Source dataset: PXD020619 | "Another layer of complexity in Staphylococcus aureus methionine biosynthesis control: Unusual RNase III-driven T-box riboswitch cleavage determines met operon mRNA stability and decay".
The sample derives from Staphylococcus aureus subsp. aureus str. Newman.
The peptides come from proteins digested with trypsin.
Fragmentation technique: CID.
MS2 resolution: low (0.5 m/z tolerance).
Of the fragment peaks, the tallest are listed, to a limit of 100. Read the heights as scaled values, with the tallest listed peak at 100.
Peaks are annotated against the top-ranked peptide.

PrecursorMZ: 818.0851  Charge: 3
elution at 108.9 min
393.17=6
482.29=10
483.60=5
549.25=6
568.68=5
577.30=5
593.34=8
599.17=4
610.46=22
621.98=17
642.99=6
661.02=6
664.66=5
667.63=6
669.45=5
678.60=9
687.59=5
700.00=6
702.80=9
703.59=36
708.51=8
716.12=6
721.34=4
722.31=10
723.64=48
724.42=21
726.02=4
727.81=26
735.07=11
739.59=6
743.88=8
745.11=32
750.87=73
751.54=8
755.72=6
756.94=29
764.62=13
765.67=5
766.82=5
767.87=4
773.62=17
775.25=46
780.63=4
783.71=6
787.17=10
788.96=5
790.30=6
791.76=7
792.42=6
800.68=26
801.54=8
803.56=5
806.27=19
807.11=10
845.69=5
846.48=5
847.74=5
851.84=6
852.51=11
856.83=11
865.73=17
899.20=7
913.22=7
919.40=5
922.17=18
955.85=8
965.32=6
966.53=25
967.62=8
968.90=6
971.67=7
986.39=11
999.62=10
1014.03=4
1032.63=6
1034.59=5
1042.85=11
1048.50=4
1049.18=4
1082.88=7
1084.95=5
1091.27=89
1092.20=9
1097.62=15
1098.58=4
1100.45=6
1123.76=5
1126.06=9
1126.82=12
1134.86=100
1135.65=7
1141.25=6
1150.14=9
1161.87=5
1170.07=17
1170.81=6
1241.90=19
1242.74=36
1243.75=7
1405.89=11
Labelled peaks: 482.29 (y4+); 610.46 (y5+ +Q); 723.64 (y6+ +I); 852.51 (y7+ +E); 966.53 (y8+ +N); 1097.62 (y9+ +M); 899.20 (y15++); 1042.85 (y18++ +SSI); 1091.27 (y19++ +P); 727.81 (y19+++); 1134.86 (y20++ +S); 756.94 (y20+++); 1170.07 (y21++ +A); 1242.74 (b12+); 621.98 (b12++); 678.60 (b13++ +L); 865.73 (b16++ +MNE); 922.17 (b17++ +I); 986.39 (b18++ +Q); 735.07 (b14-H2O++); 967.62 (y8+ 13C); 1098.58 (y9+ 13C); 1243.75 (b12+ 13C)
Peptide call: IASPSSITHFNSLMNEIQNNVK[Label:13C(6)15N(2)]
Match confidence: very strong, 99%
Molecular formula: C99[13C]6H170N28[15N]2O35S
Calculated mass: 2451.2308 Da
Explained intensity: 43%
Cleavages seen: 12 of 21
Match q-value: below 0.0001
Source protein: Cell envelope-related transcriptional attenuator (NWMN_2211, A0A0H3KIE3)
Protein positions: 234-255
Species: Staphylococcus aureus
Precursor neutral mass: 2451.233 Da